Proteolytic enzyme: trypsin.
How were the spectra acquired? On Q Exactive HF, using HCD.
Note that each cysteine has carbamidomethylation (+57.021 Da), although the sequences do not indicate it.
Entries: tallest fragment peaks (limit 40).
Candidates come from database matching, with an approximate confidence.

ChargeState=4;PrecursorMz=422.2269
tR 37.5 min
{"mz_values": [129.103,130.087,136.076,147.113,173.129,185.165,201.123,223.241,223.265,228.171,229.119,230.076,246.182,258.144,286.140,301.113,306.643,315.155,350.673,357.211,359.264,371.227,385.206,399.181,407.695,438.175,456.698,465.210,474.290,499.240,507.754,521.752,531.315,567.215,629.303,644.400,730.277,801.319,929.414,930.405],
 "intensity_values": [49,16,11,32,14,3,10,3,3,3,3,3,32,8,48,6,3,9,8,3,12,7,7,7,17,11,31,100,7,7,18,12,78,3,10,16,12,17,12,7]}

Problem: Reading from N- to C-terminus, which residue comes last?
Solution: That is lysine (K).

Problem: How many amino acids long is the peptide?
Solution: Residue count: 15.

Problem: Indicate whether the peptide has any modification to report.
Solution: None.

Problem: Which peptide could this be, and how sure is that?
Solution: KAYEHANDLLGDIVK, 99%

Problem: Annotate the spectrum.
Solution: [(129.103, "y(1)-H2O"), (130.087, "y(1)-NH3"), (136.076, "imm Y"), (147.113, "y(1)"), (201.123, "int. DL-CO"), (228.171, "y(2)-H2O"), (229.119, "int. DL"), (230.076, "int. ND"), (246.182, "y(2)"), (286.140, "int. LGD"), (301.113, "int. AND"), (306.643, "b(5)-NH3^2"), (315.155, "b(5)^2"), (350.673, "b(6)^2"), (359.264, "y(3)"), (385.206, "int. GDIV"), (399.181, "b(7)-NH3^2"), (407.695, "b(7)^2"), (438.175, "int. HAND"), (456.698, "b(8)-NH3^2"), (465.210, "b(8)^2"), (474.290, "y(4)"), (521.752, "b(9)^2"), (531.315, "y(5)"), (629.303, "b(5)"), (644.400, "y(6)"), (929.414, "b(8)")]

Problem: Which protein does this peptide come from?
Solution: Pyruvate carboxylase (BJF96_g10125, A0AA45AGV3), residues 903 to 917 (shared; other genes: 1).

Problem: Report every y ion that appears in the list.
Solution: y1, y2, y3, y4, y5 and y6.